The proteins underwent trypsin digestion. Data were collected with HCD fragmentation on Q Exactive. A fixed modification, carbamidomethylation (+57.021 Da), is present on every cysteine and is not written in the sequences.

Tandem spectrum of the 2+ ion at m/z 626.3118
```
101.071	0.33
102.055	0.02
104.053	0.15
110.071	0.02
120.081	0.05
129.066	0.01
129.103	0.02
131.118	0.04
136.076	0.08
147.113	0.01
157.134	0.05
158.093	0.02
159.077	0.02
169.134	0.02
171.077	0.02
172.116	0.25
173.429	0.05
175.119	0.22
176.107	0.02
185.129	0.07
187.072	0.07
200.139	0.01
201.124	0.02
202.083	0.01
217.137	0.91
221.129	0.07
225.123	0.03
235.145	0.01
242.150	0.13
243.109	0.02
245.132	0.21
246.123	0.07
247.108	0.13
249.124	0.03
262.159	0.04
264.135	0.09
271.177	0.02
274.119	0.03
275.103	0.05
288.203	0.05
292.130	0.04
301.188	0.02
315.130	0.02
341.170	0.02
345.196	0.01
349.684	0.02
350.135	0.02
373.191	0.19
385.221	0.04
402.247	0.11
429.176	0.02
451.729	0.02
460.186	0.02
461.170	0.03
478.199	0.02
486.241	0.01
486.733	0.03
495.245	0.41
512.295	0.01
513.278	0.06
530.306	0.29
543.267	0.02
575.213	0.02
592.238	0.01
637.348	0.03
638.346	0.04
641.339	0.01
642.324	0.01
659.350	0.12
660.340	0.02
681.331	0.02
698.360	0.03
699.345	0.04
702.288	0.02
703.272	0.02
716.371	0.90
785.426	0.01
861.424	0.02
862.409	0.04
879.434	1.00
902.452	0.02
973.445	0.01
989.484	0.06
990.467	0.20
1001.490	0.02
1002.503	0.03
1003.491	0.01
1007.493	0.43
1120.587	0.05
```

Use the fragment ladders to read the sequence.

The 2+ precursor ion, m/z 626.3118, has neutral mass 1250.609 Da.

For the y series, read from the C-terminus and start from water plus a proton (19.018):
y1 175.119: +156.101 = R
y2 288.203: +113.084 = L/I
y3 402.247: +114.044 = N
y4 530.306: +128.059 = Q
y5 659.350: +129.044 = E
y6 716.371: +57.021 = G
y7 879.434: +163.063 = Y
y8 1007.493: +128.059 = Q
y9 1120.587: +113.094 = L/I
From the last y ion to the whole peptide (MH+): 131.03 = M

b series, read from the N-terminus, starting from a proton (1.007):
b2 245.132: +244.125 = possibly F + P, or L/I + M
b3 373.191: +128.059 = Q

We match the spectrum to MLQYGEQNIR, calculated mass 1250.608 Da. The ladders do not distinguish L from I.

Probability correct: 99%
Annotated peaks: 101.071: imm(Q), 102.055: imm(E), 104.053: imm(M), 136.076: imm(Y), 158.093: y1-NH3, 159.077: GE-CO internal, 175.119: y1, 187.072: GE internal, 217.137: a2, 242.150: LQ internal, 243.109: QN internal, 245.132: b2, 264.135: QY-CO internal, 271.177: y2-NH3, 288.203: y2, 292.130: QY internal, 315.130: GEQ internal, 345.196: a3, 349.684: y6-H2O 2+, 350.135: YGE internal, 373.191: b3, 385.221: y3-NH3, 402.247: y3, 429.176: GEQN internal, 495.245: y8-H2O 2+, 512.295: y4-H2O, 513.278: y4-NH3, 530.306: y4, 641.339: y5-H2O, 642.324: y5-NH3, 659.350: y5, 698.360: y6-H2O, 699.345: y6-NH3, 716.371: y6, 861.424: y7-H2O, 862.409: y7-NH3, 879.434: y7, 989.484: y8-H2O, 990.467: y8-NH3, 1007.493: y8, 1120.587: y9